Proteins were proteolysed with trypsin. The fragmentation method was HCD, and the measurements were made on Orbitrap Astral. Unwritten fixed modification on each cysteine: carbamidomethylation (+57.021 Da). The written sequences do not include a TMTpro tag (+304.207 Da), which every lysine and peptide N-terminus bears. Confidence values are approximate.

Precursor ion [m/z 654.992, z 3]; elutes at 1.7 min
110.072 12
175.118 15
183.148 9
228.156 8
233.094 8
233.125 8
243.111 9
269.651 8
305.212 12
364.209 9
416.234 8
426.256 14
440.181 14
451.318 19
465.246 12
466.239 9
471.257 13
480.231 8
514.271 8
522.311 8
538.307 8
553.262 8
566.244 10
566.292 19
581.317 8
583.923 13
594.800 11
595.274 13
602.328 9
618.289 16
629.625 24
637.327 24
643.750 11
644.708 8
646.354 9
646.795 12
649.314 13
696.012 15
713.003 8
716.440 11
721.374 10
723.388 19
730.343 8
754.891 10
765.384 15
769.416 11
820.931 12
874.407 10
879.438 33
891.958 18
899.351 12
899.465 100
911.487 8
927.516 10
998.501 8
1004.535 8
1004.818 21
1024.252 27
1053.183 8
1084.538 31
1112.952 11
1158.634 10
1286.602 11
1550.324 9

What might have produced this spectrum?
CTAQNPLGSTDTHTR
Confidence in the match: 99%
Runners-up: nothing close

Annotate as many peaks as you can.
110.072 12 imm H
175.118 15 y1
183.148 9 ?
228.156 8 ?
233.094 8 ?
233.125 8 ?
243.111 9 ?
269.651 8 ?
305.212 12 intact tag
364.209 9 ?
416.234 8 ?
426.256 14 ?
440.181 14 ?
451.318 19 ?
465.246 12 b1
466.239 9 ?
471.257 13 ?
480.231 8 ?
514.271 8 y4
522.311 8 ?
538.307 8 a2
553.262 8 ?
566.244 10 ?
566.292 19 b2
581.317 8 ?
583.923 13 ?
594.800 11 ?
595.274 13 ?
602.328 9 ?
618.289 16 ?
629.625 24 ?
637.327 24 b3
643.750 11 ?
644.708 8 ?
646.354 9 ?
646.795 12 ?
649.314 13 prec-NH3+++
696.012 15 ?
713.003 8 ?
716.440 11 ?
721.374 10 ?
723.388 19 ?
730.343 8 y6
754.891 10 ?
765.384 15 b4
769.416 11 ?
820.931 12 ?
874.407 10 y8
879.438 33 b5
891.958 18 ?
899.351 12 ?
899.465 100 ?
911.487 8 ?
927.516 10 ?
998.501 8 ?
1004.535 8 ?
1004.818 21 ?
1024.252 27 ?
1053.183 8 ?
1084.538 31 y10
1112.952 11 ?
1158.634 10 ?
1286.602 11 ?
1550.324 9 ?